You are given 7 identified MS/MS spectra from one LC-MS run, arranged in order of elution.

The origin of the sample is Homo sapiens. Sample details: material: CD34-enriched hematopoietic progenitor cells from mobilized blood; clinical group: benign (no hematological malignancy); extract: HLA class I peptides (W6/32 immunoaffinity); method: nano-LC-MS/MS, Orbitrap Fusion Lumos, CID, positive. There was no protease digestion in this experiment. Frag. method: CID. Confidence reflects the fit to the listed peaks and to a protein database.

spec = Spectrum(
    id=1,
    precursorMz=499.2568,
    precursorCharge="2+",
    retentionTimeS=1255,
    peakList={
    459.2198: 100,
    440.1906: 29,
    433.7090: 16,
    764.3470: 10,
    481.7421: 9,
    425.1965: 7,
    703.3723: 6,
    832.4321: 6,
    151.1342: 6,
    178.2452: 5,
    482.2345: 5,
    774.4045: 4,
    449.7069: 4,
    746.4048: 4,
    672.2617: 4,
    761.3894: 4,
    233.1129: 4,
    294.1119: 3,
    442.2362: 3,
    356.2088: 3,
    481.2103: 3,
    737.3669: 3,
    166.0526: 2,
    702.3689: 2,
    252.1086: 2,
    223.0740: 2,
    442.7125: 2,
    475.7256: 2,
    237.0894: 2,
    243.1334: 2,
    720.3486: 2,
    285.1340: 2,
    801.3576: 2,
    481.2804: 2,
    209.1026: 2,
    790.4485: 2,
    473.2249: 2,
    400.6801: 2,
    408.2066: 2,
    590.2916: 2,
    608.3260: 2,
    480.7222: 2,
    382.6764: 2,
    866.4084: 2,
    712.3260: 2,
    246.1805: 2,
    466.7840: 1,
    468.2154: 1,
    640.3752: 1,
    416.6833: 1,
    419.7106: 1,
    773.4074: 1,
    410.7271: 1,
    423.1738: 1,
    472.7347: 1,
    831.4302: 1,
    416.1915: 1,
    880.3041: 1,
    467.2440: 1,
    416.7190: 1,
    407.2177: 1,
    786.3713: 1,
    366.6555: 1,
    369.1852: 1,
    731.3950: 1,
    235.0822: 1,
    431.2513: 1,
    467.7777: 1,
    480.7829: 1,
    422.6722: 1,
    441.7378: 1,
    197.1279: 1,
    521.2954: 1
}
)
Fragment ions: {"235.0822": "b_2-NH3", "243.1334": "y_2-H2O", "252.1086": "b_2", "369.1852": "b_6++", "408.2066": "b_3", "425.1965": "b_7-NH3++", "433.7090": "b_7++", "442.2362": "y_7++", "521.2954": "b_4", "590.2916": "y_5", "608.3260": "b_5", "720.3486": "b_6-NH3", "737.3669": "b_6", "746.4048": "y_6", "866.4084": "b_7"}
Sequence: NHRLSEEL, probability 99%
Bond coverage: 7 of 7
Residues the ladder does not order: none

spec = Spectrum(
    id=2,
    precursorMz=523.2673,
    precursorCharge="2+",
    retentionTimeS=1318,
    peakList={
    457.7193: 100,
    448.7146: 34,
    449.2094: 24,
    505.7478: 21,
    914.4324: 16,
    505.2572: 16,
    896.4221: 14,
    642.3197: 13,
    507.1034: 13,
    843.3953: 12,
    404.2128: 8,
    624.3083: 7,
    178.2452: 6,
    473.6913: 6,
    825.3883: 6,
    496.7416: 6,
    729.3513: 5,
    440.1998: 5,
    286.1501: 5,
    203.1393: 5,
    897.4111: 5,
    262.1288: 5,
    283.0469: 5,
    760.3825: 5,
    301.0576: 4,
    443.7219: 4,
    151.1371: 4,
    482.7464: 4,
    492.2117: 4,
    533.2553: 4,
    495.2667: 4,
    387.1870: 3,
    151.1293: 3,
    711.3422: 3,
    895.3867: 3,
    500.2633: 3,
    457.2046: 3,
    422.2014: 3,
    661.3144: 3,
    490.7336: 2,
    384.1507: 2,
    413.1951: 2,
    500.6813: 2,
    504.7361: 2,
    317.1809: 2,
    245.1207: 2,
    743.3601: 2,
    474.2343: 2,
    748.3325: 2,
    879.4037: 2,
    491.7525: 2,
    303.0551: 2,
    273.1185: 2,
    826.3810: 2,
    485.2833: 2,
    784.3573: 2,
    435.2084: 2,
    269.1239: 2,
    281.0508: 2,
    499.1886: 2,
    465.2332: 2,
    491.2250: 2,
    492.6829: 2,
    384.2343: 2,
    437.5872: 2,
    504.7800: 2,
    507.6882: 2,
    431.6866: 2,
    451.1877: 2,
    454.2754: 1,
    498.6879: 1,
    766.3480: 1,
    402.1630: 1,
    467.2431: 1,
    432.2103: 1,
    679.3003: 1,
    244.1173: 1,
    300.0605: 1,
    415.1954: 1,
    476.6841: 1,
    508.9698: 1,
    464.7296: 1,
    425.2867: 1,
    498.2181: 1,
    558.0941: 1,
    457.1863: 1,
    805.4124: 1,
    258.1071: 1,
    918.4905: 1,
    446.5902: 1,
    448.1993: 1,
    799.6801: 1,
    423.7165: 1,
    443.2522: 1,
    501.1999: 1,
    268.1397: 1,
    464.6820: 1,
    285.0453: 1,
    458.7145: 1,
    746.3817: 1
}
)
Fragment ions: {"203.1393": "y_2", "258.1071": "int. QE", "268.1397": "b_2-H2O", "269.1239": "b_2-NH3", "273.1185": "int. SNA", "286.1501": "b_2", "317.1809": "y_3", "384.2343": "int. RVQ", "387.1870": "y_4-NH3", "402.1630": "int. ESNA", "404.2128": "y_4", "413.1951": "b_7-H2O++", "422.2014": "b_7++", "448.7146": "b_8-H2O++", "449.2094": "b_8-NH3++", "457.7193": "b_8++", "495.2667": "b_4-H2O", "533.2553": "y_5", "624.3083": "b_5-H2O", "642.3197": "b_5", "661.3144": "y_6", "711.3422": "b_6-H2O", "729.3513": "b_6", "743.3601": "y_7-NH3", "760.3825": "y_7", "825.3883": "b_7-H2O", "843.3953": "b_7", "896.4221": "b_8-H2O", "897.4111": "b_8-NH3", "914.4324": "b_8"}
Sequence: ERVQESNAL, probability 99%
Bond coverage: 7 of 8
Residues the ladder does not order: E1-R2

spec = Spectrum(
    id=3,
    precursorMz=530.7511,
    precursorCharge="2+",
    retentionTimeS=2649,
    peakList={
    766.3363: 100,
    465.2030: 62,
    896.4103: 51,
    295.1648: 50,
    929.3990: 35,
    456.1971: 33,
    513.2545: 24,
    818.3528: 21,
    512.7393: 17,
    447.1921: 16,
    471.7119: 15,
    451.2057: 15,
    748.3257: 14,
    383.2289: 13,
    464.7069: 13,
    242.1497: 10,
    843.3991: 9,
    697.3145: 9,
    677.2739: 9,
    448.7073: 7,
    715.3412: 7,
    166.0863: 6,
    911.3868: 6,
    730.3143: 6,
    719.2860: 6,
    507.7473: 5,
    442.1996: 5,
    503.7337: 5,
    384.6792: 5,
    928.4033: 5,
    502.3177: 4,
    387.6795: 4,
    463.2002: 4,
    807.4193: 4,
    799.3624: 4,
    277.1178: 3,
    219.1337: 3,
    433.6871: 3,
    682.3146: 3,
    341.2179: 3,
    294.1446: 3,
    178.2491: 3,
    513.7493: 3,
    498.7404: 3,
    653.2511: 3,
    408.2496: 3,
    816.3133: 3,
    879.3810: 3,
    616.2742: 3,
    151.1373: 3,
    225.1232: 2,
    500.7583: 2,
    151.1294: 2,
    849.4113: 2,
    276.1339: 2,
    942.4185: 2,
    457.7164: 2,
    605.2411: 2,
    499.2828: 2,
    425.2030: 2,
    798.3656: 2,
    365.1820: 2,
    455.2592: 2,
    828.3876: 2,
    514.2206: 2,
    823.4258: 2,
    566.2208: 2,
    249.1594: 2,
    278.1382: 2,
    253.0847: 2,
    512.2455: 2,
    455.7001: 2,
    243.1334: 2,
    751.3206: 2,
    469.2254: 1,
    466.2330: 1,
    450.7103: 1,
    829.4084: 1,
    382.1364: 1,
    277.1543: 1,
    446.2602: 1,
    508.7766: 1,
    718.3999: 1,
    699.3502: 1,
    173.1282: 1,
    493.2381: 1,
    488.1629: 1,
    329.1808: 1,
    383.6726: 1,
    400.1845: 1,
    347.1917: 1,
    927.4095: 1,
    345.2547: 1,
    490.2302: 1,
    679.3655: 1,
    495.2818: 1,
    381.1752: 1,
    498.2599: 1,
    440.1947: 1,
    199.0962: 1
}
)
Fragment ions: {"277.1543": "y_2-H2O", "295.1648": "y_2", "382.1364": "b_3", "383.6726": "b_7++", "408.2496": "y_3", "456.1971": "b_8-H2O++", "465.2030": "b_8++", "466.2330": "y_8++", "495.2818": "y_4", "566.2208": "b_5", "653.2511": "b_6", "679.3655": "y_6", "748.3257": "b_7-H2O", "766.3363": "b_7", "911.3868": "b_8-H2O", "929.3990": "b_8"}
Sequence: EHDPSSIYL, probability 99%
Bond coverage: 6 of 8
Residues the ladder does not order: H2-D3, P4-S5

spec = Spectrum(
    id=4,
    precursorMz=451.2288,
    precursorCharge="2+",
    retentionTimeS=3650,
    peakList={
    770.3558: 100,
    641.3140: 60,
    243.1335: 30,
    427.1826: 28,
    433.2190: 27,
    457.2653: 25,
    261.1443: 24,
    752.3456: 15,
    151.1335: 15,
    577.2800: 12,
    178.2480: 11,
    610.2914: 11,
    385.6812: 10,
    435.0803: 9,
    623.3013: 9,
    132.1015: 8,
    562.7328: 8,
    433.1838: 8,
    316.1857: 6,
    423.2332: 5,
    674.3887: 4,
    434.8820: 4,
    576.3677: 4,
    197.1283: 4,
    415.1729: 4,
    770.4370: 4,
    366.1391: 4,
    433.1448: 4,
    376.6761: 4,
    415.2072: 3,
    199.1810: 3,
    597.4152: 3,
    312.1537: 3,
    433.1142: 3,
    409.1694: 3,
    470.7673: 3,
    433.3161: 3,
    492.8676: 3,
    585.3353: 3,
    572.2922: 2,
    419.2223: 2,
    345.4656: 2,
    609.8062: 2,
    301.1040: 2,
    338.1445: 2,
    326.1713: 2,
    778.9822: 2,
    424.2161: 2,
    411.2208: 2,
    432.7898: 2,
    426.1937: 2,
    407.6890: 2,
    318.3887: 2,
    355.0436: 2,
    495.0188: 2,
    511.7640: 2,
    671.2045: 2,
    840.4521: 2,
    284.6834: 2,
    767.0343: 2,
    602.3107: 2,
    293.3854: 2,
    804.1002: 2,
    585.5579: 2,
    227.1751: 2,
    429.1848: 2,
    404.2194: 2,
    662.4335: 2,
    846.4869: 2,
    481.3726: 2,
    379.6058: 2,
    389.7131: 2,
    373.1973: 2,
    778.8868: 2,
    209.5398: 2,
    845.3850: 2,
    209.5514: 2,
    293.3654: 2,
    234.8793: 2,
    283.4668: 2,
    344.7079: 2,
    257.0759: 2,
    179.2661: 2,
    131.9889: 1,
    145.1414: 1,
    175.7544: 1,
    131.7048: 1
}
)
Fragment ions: {"132.1015": "y_1", "197.1283": "int. PV", "243.1335": "b_2", "261.1443": "y_2", "312.1537": "b_3-H2O", "326.1713": "int. PVE", "427.1826": "b_4-H2O", "457.2653": "y_4", "572.2922": "y_5", "623.3013": "b_6-H2O", "641.3140": "b_6", "752.3456": "b_7-H2O", "770.3558": "b_7"}
Sequence: ELSDPVEL, probability 98%
Bond coverage: 5 of 7
Residues the ladder does not order: E1-L2, P5-V6

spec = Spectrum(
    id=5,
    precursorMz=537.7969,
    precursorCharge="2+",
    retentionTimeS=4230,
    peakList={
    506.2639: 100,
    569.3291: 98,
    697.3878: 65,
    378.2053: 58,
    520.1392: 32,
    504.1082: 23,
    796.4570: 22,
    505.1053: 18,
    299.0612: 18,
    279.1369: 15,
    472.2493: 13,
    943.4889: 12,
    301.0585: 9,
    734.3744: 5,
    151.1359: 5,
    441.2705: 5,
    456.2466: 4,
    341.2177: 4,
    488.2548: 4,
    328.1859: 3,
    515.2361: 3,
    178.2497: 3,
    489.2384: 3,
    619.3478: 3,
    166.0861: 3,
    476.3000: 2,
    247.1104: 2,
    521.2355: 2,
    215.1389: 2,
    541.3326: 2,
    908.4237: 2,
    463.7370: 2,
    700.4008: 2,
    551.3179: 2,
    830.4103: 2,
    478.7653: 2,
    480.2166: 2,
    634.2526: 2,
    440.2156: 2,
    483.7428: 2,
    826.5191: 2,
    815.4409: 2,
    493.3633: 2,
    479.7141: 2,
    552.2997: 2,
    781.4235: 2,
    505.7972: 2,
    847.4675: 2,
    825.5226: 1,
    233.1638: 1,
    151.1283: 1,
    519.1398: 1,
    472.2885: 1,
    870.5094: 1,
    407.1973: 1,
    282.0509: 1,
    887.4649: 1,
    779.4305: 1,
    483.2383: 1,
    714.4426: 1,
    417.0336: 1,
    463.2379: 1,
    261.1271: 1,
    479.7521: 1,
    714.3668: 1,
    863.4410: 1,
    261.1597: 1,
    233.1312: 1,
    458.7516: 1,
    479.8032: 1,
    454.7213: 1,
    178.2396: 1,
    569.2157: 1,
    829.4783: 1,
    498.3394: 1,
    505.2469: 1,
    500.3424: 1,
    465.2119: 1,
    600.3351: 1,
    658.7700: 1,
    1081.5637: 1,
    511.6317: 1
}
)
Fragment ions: {"215.1389": "y_2-CH4SO", "247.1104": "int. VM(+15.99)", "261.1271": "y_2-H2O", "279.1369": "y_2", "341.2177": "b_3", "378.2053": "y_3", "456.2466": "b_4", "488.2548": "y_4-H2O", "489.2384": "y_4-NH3", "505.7972": "precursor-CH4SO++", "506.2639": "y_4", "541.3326": "a_5", "551.3179": "b_5-H2O", "552.2997": "b_5-NH3", "569.3291": "b_5", "619.3478": "y_5", "697.3878": "b_6", "734.3744": "y_6", "779.4305": "b_7-NH3", "796.4570": "b_7", "943.4889": "b_8"}
Sequence: VLQDIQVM(+15.99)L, probability 99%
Bond coverage: 6 of 8
Residues the ladder does not order: V1-Q3

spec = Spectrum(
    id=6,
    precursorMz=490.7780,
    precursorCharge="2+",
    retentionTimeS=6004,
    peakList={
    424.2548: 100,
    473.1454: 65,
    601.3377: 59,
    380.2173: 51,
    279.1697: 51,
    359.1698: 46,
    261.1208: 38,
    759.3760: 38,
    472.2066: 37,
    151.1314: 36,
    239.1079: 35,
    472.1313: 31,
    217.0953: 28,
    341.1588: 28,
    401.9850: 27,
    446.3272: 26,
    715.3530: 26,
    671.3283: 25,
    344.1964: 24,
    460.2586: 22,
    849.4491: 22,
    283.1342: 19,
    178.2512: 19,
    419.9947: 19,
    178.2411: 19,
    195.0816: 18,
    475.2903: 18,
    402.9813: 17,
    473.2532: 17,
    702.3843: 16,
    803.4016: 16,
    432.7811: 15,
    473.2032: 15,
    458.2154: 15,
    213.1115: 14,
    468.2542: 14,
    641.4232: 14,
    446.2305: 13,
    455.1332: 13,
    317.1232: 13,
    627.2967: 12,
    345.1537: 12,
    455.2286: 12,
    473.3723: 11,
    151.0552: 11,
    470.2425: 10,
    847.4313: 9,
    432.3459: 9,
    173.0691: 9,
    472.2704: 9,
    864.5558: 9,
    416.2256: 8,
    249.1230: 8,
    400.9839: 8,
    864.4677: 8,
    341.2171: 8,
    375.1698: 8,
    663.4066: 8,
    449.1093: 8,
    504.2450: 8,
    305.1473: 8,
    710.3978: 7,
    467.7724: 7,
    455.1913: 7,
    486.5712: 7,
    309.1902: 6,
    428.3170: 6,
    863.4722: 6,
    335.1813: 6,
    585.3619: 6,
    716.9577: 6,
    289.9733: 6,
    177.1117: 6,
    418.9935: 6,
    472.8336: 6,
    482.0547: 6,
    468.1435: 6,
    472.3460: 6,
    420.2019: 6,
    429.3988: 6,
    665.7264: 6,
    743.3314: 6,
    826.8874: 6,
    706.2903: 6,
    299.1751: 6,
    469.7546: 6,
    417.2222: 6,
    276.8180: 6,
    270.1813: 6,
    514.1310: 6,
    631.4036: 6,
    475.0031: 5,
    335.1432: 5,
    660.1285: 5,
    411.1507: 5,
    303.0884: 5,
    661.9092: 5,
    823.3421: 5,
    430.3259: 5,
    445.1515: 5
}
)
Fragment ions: {"279.1697": "y_2", "375.1698": "b_4", "380.2173": "y_3", "424.2548": "b_5-CH4SO", "470.2425": "b_5-H2O", "475.2903": "y_4-H2O", "601.3377": "b_6", "663.4066": "y_6", "702.3843": "b_7", "849.4491": "b_8"}
Sequence: GM(+15.99)IGLLTFI, probability 95%
Bond coverage: 5 of 8
Residues the ladder does not order: G1-I3

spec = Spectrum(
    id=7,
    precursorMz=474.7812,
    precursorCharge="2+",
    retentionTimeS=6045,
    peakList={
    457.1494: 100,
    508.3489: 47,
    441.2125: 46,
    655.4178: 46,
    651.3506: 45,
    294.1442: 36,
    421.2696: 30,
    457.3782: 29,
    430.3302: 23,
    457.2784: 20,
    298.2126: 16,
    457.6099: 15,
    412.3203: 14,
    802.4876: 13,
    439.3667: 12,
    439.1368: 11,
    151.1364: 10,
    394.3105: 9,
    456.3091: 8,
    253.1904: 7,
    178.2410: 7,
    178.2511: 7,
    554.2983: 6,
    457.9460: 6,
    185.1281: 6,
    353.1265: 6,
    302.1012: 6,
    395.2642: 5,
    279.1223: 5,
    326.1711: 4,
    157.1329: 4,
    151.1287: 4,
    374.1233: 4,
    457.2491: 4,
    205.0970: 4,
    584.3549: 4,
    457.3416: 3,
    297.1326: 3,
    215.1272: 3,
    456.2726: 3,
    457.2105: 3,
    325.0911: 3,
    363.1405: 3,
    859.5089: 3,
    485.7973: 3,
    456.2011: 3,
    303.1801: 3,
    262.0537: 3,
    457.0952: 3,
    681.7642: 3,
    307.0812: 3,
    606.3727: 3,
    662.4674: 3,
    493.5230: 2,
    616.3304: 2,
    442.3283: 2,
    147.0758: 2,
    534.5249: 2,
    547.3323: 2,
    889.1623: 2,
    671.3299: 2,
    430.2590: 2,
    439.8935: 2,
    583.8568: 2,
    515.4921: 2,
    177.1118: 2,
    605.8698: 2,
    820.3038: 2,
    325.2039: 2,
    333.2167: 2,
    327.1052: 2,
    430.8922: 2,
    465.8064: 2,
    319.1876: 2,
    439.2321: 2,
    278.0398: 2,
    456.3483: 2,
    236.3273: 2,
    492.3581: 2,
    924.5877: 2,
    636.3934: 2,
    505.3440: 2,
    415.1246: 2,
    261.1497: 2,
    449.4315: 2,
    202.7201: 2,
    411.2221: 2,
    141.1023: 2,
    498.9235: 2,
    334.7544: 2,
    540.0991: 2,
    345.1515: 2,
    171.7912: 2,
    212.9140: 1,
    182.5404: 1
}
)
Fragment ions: {"147.0758": "y_2", "157.1329": "a_2", "185.1281": "b_2", "294.1442": "y_3", "298.2126": "b_3", "395.2642": "b_4", "441.2125": "y_4", "508.3489": "b_5", "554.2983": "y_5", "651.3506": "y_6", "655.4178": "b_6", "802.4876": "b_7", "859.5089": "b_8"}
Sequence: ALLPIFFGA, probability 99%
Bond coverage: 7 of 8
Residues the ladder does not order: A1-L2